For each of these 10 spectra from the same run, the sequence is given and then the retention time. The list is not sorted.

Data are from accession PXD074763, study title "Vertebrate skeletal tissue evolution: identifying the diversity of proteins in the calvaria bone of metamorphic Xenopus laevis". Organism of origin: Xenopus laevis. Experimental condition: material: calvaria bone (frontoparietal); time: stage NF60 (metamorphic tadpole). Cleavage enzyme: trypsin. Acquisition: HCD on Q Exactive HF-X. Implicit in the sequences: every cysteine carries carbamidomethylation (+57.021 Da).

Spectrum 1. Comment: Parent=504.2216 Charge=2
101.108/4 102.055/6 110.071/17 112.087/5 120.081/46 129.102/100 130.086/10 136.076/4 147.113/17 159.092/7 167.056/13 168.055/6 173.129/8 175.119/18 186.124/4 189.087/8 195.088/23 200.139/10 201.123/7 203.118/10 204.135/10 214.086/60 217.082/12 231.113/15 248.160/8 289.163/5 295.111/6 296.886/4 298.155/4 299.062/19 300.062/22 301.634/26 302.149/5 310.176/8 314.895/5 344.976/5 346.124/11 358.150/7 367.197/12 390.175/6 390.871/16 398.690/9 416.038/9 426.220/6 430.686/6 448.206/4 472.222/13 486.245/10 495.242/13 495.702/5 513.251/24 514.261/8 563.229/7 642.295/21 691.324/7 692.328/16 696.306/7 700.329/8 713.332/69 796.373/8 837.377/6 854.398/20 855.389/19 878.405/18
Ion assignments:
y1+ +R 175.119
y2+ +N 289.163
y3+ +H 426.220
y4+ +S 513.251
y5+ +E 642.295
y6+ +A 713.332
y7++ +M[Oxidation] 430.686
b2+ +FM[Oxidation] 295.111
y4-H2O+ 495.242
y6-NH3+ 696.306
y7-CH4SO+ 796.373
y7-CH4SO++ 398.690
b2-CH4SO+ 231.113
b3-CH4SO+ 302.149
parent-CH4SO++ 472.222
imm(E) 102.055
imm(H) 110.071
imm(R-NH3) 112.087
imm(F) 120.081
Ranked matches:
- FM[Oxidation]AESHNR (prob. 99%)
tR = 11.2 min

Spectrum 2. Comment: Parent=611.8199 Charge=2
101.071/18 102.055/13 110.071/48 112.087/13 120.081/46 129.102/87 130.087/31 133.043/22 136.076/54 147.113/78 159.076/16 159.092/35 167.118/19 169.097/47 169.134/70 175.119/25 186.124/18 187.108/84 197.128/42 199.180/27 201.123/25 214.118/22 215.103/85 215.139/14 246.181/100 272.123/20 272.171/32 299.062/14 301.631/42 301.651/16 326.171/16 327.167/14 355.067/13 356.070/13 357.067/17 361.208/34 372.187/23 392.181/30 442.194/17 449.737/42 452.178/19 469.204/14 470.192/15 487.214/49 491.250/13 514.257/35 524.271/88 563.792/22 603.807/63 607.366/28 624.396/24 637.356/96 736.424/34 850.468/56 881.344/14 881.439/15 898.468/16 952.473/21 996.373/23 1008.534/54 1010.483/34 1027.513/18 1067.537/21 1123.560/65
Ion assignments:
y1+ +K 147.113
y2+ +V 246.181
y3+ +D 361.208
y4+ +Y 524.271
y5+ +I 637.356
y6+ +V 736.424
y7+ +N 850.468
y9+ +GT 1008.534
y10+ +D 1123.560
b2+ +VD 215.103
b3+ +G 272.123
b5+ +TN 487.214
y1-H2O+ 129.102
y1-NH3+ 130.087
b5-H2O+ 469.204
b5-NH3+ 470.192
a2+ 187.108
int. GT 159.076
int. NV-CO 186.124
int. NV 214.118
int. GTNV 372.187
int. IYD 392.181
int. VIYD 491.250
imm(Y) 136.076
Ranked matches:
- VDGTNVIYDVK (prob. 99%)
tR = 30.2 min

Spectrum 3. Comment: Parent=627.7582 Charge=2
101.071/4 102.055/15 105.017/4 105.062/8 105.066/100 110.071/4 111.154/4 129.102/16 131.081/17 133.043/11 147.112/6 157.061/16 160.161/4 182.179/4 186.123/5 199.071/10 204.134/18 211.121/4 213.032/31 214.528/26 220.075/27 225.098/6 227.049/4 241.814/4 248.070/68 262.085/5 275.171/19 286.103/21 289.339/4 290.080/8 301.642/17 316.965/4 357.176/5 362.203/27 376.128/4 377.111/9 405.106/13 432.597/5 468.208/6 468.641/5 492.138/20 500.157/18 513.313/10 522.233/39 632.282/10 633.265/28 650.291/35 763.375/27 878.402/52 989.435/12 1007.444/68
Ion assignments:
y1+ +K 147.112
y2+ +G 204.134
y3+ +A 275.171
y4+ +S 362.203
y5+ +C 522.233
y6+ +Q 650.291
y7+ +I 763.375
y8+ +D 878.402
y9+ +E 1007.444
b2+ +SC 248.070
b3+ +E 377.111
b4+ +D 492.138
y1-H2O+ 129.102
y2-H2O+ 186.123
y6-H2O+ 632.282
y6-NH3+ 633.265
y9-H2O+ 989.435
a2+ 220.075
int. CE-CO 262.085
int. CE 290.080
int. DIQ 357.176
int. QCS 376.128
int. CED 405.106
imm(Q) 101.071
imm(E) 102.055
imm(C(cam)) 133.043
Ranked matches:
- SCEDIQCSAGK (prob. 99%)
tR = 13.8 min

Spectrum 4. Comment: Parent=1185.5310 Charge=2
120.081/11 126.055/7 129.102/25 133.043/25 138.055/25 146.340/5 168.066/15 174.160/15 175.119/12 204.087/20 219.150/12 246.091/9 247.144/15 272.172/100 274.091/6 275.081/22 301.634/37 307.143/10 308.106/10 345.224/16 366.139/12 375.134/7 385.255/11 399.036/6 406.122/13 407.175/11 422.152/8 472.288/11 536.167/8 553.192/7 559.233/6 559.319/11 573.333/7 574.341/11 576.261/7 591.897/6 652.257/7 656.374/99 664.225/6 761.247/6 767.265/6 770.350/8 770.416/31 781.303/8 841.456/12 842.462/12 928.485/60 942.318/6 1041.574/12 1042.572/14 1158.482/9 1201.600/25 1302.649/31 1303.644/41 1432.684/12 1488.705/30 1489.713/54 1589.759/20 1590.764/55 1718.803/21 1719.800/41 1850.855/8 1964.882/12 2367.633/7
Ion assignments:
y1+ +R 175.119
y2+ +P 272.172
y3+ +I 385.255
y4+ +S 472.288
y5+ +S 559.319
y6+ +P 656.374
y7+ +N 770.416
y8+ +A 841.456
y9+ +S 928.485
y10+ +I 1041.574
y11+ +C 1201.600
y12+ +T 1302.649
y14+ +GE 1488.705
y15+ +T 1589.759
y16+ +E 1718.803
b2+ +VF 247.144
b3+ +C 407.175
b5+ +NM 652.257
b6+ +E 781.303
a2+ 219.150
int. NM 246.091
int. CN 275.081
int. FC 308.106
int. NME 375.134
int. CNM 406.122
int. FCN 422.152
int. FCNM 553.192
imm(F) 120.081
imm(C(cam)) 133.043
y8+ isotope 842.462
y10+ isotope 1042.572
y12+ isotope 1303.644
y16+ isotope 1719.800
Ranked matches:
- VFCNMETGETCISANPSSIPR (prob. 99%)
tR = 38.8 min

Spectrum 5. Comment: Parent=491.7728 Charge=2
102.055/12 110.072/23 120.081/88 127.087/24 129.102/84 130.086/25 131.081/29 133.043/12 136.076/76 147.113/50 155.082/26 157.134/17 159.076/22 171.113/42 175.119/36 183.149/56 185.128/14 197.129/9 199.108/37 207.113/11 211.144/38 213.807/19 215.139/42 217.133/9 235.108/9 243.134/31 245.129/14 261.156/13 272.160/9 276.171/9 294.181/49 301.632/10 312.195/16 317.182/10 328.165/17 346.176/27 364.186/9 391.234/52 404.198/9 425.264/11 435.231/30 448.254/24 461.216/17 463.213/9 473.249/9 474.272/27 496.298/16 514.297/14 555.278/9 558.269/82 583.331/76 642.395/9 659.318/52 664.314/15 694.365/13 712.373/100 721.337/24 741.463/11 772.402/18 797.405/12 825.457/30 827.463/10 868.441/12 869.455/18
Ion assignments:
y1+ +K 147.113
y3+ +PC 404.198
y4+ +G 461.216
y5+ +P 558.269
y6+ +T 659.318
y7+ +I 772.402
y8+ +P 869.455
y8++ 435.231
b2+ +LP 211.144
y1-H2O+ 129.102
y1-NH3+ 130.086
a2+ 183.149
imm(C(cam)) 133.043
Ranked matches:
- LPITPGPCK (prob. 99%)
tR = 21.7 min

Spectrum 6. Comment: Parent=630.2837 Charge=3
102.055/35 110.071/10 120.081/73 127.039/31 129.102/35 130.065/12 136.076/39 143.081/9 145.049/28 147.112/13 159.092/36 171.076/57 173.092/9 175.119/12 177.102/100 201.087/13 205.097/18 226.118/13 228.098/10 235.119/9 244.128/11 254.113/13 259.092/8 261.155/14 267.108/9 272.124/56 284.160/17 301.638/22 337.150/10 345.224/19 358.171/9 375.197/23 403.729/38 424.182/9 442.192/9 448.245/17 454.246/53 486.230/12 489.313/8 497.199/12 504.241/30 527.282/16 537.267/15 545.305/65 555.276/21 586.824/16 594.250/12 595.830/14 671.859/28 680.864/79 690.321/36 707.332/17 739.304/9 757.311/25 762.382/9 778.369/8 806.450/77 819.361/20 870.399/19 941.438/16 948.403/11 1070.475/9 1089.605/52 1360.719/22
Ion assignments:
y1+ +K 147.112
y2+ +N 261.155
y3+ +N 375.197
y4+ +E 504.241
y5+ +W 690.321
y6+ +E 819.361
y7+ +E 948.403
b6+ 757.311
b7+ +L 870.399
b8+ +A 941.438
b9+ +E 1070.475
y1-H2O+ 129.102
y2-NH3+ 244.128
y3-NH3+ 358.171
y4-H2O+ 486.230
y5-NH3++ 337.150
b6-H2O+ 739.304
int. HETE 497.199
int. PHETE 594.250
int. PHETEL 707.332
imm(E) 102.055
imm(H) 110.071
imm(Y) 136.076
imm(W) 159.092
Ranked matches:
- YPHETELAEEWENNK (prob. 99%)
tR = 31.2 min

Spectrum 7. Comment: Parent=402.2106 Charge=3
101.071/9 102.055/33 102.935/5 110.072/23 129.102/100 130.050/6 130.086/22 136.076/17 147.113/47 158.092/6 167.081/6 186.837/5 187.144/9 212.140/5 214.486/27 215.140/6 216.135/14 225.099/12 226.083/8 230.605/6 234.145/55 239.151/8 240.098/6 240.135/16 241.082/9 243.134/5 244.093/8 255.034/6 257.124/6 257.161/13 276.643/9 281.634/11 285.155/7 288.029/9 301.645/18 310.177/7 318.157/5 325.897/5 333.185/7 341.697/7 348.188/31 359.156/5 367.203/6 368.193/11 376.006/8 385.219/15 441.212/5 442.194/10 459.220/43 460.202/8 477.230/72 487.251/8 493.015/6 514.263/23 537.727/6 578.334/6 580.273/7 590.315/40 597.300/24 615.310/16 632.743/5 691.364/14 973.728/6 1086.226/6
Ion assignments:
y1+ +K 147.113
y2+ +S 234.145
y3+ +N 348.188
y4+ +E 477.230
y5+ +I 590.315
y6+ +T 691.364
b2+ +KQ 257.161
b3+ +Q 385.219
b4+ +E 514.263
b5+ +T 615.310
y1-H2O+ 129.102
y1-NH3+ 130.086
y2-H2O+ 216.135
y4-H2O+ 459.220
y4-NH3+ 460.202
y4-NH3++ 230.605
b2-H2O+ 239.151
b2-NH3+ 240.135
b3-NH3+ 368.193
b5-H2O+ 597.300
int. TI-CO 187.144
int. TI 215.140
int. EN-H2O 226.083
int. IE 243.134
int. EN 244.093
int. QQ 257.124
int. QET 359.156
imm(Q) 101.071
imm(E) 102.055
Ranked matches:
- KQQETIENSK (prob. 99%)
tR = 11.1 min

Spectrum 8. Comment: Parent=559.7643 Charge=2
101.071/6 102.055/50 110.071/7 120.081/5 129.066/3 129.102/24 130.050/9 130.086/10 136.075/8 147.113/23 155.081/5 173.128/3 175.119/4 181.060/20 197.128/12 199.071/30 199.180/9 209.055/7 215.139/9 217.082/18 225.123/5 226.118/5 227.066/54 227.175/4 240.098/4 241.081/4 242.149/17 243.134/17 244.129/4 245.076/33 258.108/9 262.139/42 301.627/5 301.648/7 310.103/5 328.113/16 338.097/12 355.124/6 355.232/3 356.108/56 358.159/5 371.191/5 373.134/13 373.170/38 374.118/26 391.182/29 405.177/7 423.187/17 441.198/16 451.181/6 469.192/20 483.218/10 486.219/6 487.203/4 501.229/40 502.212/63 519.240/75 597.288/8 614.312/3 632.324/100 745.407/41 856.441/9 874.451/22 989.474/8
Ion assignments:
y1+ +K 147.113
y2+ +D 262.139
y3+ +E 391.182
y4+ +Q 519.240
y5+ +I 632.324
y6+ +L 745.407
y7+ +E 874.451
y8+ +D 989.474
b2+ +ED 245.076
b3+ +E 374.118
b4+ +L 487.203
y1-H2O+ 129.102
y1-NH3+ 130.086
y2-H2O+ 244.129
y3-H2O+ 373.170
y4-H2O+ 501.229
y4-NH3+ 502.212
y5-H2O+ 614.312
y7-H2O+ 856.441
b2-H2O+ 227.066
b3-H2O+ 356.108
b4-H2O+ 469.192
a1+ 102.055
a2+ 217.082
int. LI-CO 199.180
int. EL-CO 215.139
int. EL-H2O 225.123
int. LI 227.175
int. QE-H2O 240.098
int. IQ 242.149
int. EL 243.134
int. QE 258.108
int. QED-H2O 355.124
int. LIQ 355.232
int. DEL 358.159
int. IQE 371.191
int. QED 373.134
int. IQED 486.219
imm(Q) 101.071
Ranked matches:
- EDELIQEDK (prob. 99%)
tR = 19.6 min

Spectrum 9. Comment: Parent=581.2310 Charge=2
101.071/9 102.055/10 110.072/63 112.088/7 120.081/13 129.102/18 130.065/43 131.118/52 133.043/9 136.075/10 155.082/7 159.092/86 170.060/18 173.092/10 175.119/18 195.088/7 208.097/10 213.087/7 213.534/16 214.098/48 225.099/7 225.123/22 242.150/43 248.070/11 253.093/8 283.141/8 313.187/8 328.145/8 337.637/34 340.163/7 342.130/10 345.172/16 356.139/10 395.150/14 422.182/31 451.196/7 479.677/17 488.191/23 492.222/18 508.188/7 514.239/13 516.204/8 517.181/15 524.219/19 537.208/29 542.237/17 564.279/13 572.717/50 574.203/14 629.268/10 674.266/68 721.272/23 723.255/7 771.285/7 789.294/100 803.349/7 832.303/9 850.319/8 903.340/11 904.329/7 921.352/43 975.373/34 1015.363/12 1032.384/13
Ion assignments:
y1+ +R 175.119
y3+ +CS 422.182
y4+ +D 537.208
y5+ +H 674.266
y5++ 337.637
y6+ +D 789.294
y6++ 395.150
y7+ +W 975.373
b3+ +WWD 488.191
y6-H2O+ 771.285
y7-NH3++ 479.677
a2+ 345.172
parent-NH3++ 572.717
int. DH-CO 225.099
int. CS 248.070
int. DH 253.093
imm(H) 110.072
imm(R-NH3) 112.088
imm(C(cam)) 133.043
imm(W) 159.092
Ranked matches:
- WWDHDCSR (prob. 99%)
tR = 18.7 min

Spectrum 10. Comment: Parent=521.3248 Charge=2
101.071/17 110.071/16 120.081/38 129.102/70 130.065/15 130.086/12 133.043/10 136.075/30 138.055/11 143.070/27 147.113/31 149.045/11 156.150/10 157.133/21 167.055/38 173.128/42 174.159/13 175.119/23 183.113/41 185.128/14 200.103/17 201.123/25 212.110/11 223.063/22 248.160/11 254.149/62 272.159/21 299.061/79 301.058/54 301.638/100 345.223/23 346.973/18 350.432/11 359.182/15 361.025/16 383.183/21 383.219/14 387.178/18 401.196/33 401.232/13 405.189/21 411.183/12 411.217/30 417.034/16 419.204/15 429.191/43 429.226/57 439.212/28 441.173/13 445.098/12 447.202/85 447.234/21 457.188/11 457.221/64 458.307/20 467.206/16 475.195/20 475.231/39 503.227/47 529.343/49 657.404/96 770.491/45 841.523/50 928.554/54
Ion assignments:
y1+ +R 175.119
y3+ +GL 345.223
y4+ +L 458.307
y5+ +A 529.343
y6+ +Q 657.404
y7+ +L 770.491
y8+ +A 841.523
y9+ +S 928.554
b2+ +LS 201.123
b3+ +A 272.159
b2-H2O+ 183.113
b3-H2O+ 254.149
a2+ 173.128
imm(Q) 101.071
Ranked matches:
- LSALQALGLR (prob. 99%)
tR = 44.8 min